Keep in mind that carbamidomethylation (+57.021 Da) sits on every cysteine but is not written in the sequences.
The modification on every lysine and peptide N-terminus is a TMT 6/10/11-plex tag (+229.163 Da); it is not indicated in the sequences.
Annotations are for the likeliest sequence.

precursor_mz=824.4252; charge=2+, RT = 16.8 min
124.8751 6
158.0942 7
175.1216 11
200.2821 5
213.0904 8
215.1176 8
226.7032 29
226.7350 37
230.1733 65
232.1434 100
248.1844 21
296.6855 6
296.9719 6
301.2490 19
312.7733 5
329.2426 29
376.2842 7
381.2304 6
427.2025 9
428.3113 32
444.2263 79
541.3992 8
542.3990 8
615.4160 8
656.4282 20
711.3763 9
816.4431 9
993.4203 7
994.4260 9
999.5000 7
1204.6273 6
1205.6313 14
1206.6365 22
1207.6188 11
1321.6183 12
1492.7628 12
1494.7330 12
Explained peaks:
  175.1216 y1 +R
  232.1434 y2 +G
  444.2263 y4 +PD
  329.2426 b1 +V
  428.3113 b2 +V
  541.3992 b3 +I
  656.4282 b4 +D
  1204.6273 b9
  158.0942 y1-NH3
  215.1176 y2-NH3
  427.2025 y4-NH3
  301.2490 a1
  213.0904 int DP
  230.1733 whole tag
Hits:
* VVIDCATTDPDGR (firm, 99%)
Formula: C65[13C]4H115N18[15N]O25S; Calculated mass: 1646.8137 Da; Share of listed intensity explained: 60%; Backbone bonds with an ion: 7 of 12; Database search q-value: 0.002; Observed mass: 1646.836 Da; Residues whose order the peaks leave open: C5-D9, P10-D11

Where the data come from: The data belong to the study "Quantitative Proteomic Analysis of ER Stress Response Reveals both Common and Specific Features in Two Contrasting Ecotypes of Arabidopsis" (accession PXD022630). Organism: Arabidopsis thaliana. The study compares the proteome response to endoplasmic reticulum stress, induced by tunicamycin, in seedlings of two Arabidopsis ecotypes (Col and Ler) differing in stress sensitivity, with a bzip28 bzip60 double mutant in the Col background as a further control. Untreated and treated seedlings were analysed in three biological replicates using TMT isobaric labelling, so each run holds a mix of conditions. The sample: material: whole seedlings. Cleaved with trypsin. Instrument and fragmentation method: Q Exactive, HCD.